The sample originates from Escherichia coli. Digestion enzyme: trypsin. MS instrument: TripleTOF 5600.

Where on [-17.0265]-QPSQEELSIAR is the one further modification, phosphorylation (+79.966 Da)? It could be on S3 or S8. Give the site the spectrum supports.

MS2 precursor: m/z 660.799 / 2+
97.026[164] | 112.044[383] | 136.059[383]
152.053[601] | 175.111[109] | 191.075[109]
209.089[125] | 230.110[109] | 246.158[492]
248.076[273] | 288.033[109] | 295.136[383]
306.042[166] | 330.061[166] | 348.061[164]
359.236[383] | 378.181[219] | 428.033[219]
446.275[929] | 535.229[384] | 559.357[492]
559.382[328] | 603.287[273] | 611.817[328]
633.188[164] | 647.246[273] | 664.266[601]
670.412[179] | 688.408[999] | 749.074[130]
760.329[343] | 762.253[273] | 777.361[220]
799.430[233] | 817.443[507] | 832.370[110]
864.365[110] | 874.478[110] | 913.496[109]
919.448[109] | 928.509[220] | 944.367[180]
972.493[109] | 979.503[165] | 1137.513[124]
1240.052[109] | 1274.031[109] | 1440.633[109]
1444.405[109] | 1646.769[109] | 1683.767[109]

S3 bears the modification, and the peptide is [-17.0265]-QPS[+79.9663]QEELSIAR. A modification at S3 accounts for y4 at 446.275, y6 at 688.408 and y7 at 817.443, whereas one at S8 does not.

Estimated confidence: 99%
Peaks accounted for: 246.158 is y2 +AR; 359.236 is y3 +I; 446.275 is y4 +S; 559.357 is y5 +L; 688.408 is y6 +E; 817.443 is y7 +E; 209.089 is b2 +[-17.0265]-QP; 633.188 is b5 +S[+79.9663]QE; 799.430 is y7-H2O; 664.266 is b6-H3PO4; 864.365 is b8-H3PO4; 611.817 is precursor-H3PO4 2+